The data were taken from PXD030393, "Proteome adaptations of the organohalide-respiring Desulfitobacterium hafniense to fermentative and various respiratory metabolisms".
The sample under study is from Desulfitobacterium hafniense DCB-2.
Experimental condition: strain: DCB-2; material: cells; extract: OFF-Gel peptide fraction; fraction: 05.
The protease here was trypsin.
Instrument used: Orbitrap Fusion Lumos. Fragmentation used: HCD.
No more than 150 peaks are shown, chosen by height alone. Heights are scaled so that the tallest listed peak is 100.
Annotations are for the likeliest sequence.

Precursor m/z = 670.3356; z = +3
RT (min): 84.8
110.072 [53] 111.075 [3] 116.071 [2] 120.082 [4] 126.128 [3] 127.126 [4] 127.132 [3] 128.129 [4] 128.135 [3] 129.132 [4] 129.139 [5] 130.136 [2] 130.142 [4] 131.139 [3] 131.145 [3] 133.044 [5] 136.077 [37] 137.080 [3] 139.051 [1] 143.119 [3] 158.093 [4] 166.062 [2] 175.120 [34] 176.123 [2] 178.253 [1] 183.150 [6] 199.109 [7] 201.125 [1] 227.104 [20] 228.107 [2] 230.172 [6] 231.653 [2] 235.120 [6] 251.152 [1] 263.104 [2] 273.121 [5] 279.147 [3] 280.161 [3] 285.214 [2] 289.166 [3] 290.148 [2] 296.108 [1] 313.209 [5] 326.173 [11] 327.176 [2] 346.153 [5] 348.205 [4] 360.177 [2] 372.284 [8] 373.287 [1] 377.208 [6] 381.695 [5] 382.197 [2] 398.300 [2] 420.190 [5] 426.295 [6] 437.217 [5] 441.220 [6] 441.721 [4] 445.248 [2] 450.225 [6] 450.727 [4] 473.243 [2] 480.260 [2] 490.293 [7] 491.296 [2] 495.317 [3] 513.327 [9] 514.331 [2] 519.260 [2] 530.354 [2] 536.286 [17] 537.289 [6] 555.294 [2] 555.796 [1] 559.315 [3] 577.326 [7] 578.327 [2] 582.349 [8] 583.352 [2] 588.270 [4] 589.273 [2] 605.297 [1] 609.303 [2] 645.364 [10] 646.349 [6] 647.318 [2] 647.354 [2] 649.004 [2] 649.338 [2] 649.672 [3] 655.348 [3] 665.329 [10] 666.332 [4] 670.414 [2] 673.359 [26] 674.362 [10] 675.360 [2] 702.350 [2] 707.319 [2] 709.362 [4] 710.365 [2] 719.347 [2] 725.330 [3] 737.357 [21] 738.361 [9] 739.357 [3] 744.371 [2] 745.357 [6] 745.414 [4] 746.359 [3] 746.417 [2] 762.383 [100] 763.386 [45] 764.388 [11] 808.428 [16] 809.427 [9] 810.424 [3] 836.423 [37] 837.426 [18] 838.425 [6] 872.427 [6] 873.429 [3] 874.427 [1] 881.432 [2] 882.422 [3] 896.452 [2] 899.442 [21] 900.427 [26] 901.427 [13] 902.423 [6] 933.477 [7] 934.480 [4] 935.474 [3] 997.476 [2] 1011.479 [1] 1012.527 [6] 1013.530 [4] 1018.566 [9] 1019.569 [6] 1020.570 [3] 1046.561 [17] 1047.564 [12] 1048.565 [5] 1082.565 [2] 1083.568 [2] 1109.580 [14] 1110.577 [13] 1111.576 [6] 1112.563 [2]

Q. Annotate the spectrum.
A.
mz,ion
175.120,y1
290.148,y2
437.217,y3
536.286,y4
665.329,y5
762.383,y6
381.695,y6++
899.442,y7
450.225,y7++
1012.527,y8
1109.580,y9
555.294,y9++
377.208,b1
490.293,b2
577.326,b3
737.357,b4
900.427,b5
997.476,b6
158.093,y1-NH3
273.121,y2-NH3
420.190,y3-NH3
519.260,y4-NH3
647.318,y5-H2O
744.371,y6-H2O
745.357,y6-NH3
881.432,y7-H2O
441.220,y7-H2O++
426.295,b2-CH4SO
513.327,b3-CH4SO
559.315,b3-H2O
673.359,b4-CH4SO
719.347,b4-H2O
836.423,b5-CH4SO
933.477,b6-CH4SO
1046.561,b7-CH4SO
709.362,a4
872.427,a5
649.004,precursor-CH4SO+++
199.109,int. PE-CO
201.125,int. IS
227.104,int. PE
235.120,int. HP
251.152,int. IH
263.104,int. FD
326.173,int. PEV
348.205,int. PIH
473.243,int. PEVF
588.270,int. PEVFD
110.072,H immonium
120.082,F immonium
133.044,C(cam) immonium
136.077,Y immonium
230.172,tag ion
126.128,tag reporter
127.126,tag reporter
127.132,tag reporter
128.129,tag reporter
128.135,tag reporter
129.132,tag reporter
129.139,tag reporter
130.136,tag reporter
130.142,tag reporter
131.139,tag reporter
131.145,tag reporter
111.075,H immonium 13C
137.080,Y immonium 13C
176.123,y1 13C
228.107,int. PE 13C
327.176,int. PEV 13C
382.197,y6++ 13C
441.721,y7-H2O++ 13C
450.727,y7++ 13C
491.296,b2 13C
514.331,b3-CH4SO 13C
537.289,y4 13C
555.796,y9++ 13C
578.327,b3 13C
589.273,int. PEVFD 13C
649.338,precursor-CH4SO+++ 13C
649.672,precursor-CH4SO+++ 13C2
666.332,y5 13C
674.362,b4-CH4SO 13C
675.360,b4-CH4SO 13C2
710.365,a4 13C
738.361,b4 13C
739.357,b4 13C2
746.359,y6-NH3 13C
763.386,y6 13C
764.388,y6 13C2
837.426,b5-CH4SO 13C
838.425,b5-CH4SO 13C2
873.429,a5 13C
874.427,a5 13C2
901.427,b5 13C
902.423,b5 13C2
934.480,b6-CH4SO 13C
1013.530,y8 13C
1047.564,b7-CH4SO 13C
1048.565,b7-CH4SO 13C2
1110.577,y9 13C
1111.576,y9 13C2

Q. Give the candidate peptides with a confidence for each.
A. (tmt)-M(ox)ISC(cam)YPIHPEVFDR
Match probability: 0.99
Other possibilities: nothing close